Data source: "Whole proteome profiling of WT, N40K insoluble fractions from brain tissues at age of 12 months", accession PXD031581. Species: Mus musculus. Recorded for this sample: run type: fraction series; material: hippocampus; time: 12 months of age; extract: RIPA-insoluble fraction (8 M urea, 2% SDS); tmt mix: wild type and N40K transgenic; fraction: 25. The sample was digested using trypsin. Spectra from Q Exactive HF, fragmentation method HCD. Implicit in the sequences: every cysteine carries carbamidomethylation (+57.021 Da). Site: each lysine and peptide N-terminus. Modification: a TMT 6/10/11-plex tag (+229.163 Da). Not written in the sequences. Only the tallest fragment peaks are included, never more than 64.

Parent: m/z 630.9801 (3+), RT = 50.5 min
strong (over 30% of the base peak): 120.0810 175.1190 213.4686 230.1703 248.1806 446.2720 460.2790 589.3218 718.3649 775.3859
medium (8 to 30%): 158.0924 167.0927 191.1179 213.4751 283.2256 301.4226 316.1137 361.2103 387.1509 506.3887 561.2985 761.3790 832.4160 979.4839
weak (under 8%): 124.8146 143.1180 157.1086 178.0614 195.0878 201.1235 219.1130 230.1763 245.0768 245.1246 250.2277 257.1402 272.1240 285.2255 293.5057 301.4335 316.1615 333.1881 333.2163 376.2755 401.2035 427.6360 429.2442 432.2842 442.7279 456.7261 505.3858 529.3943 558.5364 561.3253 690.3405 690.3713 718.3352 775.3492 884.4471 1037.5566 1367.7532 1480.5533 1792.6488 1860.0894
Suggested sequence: MVEEGHFAAEDIASR
ID confidence: almost certain
Mods: only the fixed ones; Elemental formula: C78[13C]4H128N21[15N]O27S; Cleavages seen: 13 of 14; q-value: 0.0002; Protein match: Spectrin alpha chain, erythrocytic 1 (Spta1, P08032); Residues: 857-871; Neutral mass: 1889.918 Da
Matched peaks: 175.1190 y1 | 333.1881 y3 | 446.2720 y4 | 561.2985 y5 | 690.3405 y6 | 761.3790 y7 | 832.4160 y8 | 979.4839 y9 | 361.2103 b1 | 460.2790 b2 | 589.3218 b3 | 718.3649 b4 | 775.3859 b5 | 456.7261 b6(2+) | 157.1086 y1-18 | 158.0924 y1-17 | 245.1246 y2-17 | 316.1615 y3-17 | 429.2442 y4-17 | 333.2163 a1 | 432.2842 a2 | 561.3253 a3 | 690.3713 a4 | 167.0927 internal-GH-28 | 191.1179 internal-FA-28 | 195.0878 internal-GH | 219.1130 internal-FA | 245.0768 internal-ED | 272.1240 internal-AAE | 316.1137 internal-EEG | 387.1509 internal-AAED | 120.0810 immonium F | 230.1703 intact tag